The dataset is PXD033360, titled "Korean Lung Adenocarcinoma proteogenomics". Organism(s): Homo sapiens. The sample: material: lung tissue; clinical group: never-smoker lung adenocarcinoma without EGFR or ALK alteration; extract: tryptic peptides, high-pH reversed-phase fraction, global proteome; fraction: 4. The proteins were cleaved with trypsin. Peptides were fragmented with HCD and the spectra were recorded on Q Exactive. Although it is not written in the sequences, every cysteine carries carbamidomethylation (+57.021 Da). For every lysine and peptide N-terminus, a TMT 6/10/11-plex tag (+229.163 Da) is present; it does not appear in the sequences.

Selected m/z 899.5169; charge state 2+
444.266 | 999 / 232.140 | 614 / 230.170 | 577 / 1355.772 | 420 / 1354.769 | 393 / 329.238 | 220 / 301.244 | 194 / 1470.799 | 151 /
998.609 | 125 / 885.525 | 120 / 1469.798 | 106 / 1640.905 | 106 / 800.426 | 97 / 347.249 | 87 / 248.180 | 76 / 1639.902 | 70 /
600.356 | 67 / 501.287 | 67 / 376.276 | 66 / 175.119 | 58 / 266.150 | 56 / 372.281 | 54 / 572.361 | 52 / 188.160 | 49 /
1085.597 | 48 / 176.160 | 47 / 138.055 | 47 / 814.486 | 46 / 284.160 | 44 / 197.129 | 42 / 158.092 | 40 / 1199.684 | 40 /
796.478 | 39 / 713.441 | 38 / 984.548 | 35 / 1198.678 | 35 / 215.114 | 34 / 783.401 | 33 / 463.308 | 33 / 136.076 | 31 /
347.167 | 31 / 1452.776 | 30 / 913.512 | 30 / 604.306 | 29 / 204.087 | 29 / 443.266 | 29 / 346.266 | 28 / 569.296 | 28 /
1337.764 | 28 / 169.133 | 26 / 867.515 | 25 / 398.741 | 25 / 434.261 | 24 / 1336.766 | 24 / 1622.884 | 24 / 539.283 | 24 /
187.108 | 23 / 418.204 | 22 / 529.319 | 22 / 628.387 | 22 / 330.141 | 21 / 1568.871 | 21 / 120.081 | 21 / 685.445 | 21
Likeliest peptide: VN(deam)GVLTALPVSVADGR, probability 0.99
Modifications: deamidation on N2
Chemical formula: C76[13C]4H137N20[15N]O25
Calculated mass: 1797.0199 Da
Protein: IgGFc-binding protein (FCGBP, Q9Y6R7)
Taxon: Homo sapiens
Residues whose order the peaks leave open: P9-V10, S11-V12
Fragment assignments:
y1 175.119
y2 232.140
y3 347.167
y4 418.204
y6 604.306
y8 800.426
y9 913.512
y10 984.548
y11 1085.597
y12 1198.678
y14 1354.769
y15 1469.798
b1 329.238
b2 444.266
b3 501.287
b4 600.356
b5 713.441
b6 814.486
b7 885.525
b8 998.609
y1-NH3 158.092
y2-NH3 215.114
y3-NH3 330.141
y8-NH3 783.401
y14-H2O 1336.766
y15-NH3 1452.776
b6-H2O 796.478
b7-H2O 867.515
a1 301.244
a4 572.361
a5 685.445
int(PV-CO) 169.133
int(VS) 187.108
int(PV) 197.129
int(PVS-H2O) 266.150
int(PVS) 284.160
int(PVSVAD) 569.296
whole tag 230.170
y12 isotope 1199.684
y14-H2O isotope 1337.764
y14 isotope 1355.772
y15 isotope 1470.799